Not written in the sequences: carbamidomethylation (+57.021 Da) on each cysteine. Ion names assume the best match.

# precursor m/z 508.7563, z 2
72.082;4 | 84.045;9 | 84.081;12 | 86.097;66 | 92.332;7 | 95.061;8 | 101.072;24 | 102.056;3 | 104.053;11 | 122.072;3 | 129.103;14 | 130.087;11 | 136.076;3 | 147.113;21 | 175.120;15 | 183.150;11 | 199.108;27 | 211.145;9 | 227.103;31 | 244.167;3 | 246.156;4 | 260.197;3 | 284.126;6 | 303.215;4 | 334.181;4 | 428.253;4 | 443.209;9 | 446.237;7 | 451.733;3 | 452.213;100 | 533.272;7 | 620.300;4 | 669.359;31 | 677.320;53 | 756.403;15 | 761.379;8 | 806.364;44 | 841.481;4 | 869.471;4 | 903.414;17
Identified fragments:
mz,ion
452.213,y9++
86.097,Imm-L/I
677.320,y7
806.364,y8
227.103,int(PE)
199.108,int(PE-CO)
903.414,y9
175.120,y1
183.150,a2
211.145,b2
443.209,y9-H2O++
84.045,Imm-E-H2O
446.237,y4
533.272,y5
284.126,int(PEG)
620.300,y6
102.056,Imm-E
Best hit: IPEGSSAAER, probability 99%
Mods: none | Molecular formula: C41H69N13O17 | Theoretical neutral mass: 1015.4934 Da | Precursor mass error: +4.5 ppm | Explained intensity: 67% | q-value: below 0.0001 | Protein's organism: Mus musculus

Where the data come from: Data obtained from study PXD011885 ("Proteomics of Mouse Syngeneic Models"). Source organism: Mus musculus. Proteins were cut into peptides with trypsin. MS/MS on Q Exactive, fragmentation by HCD.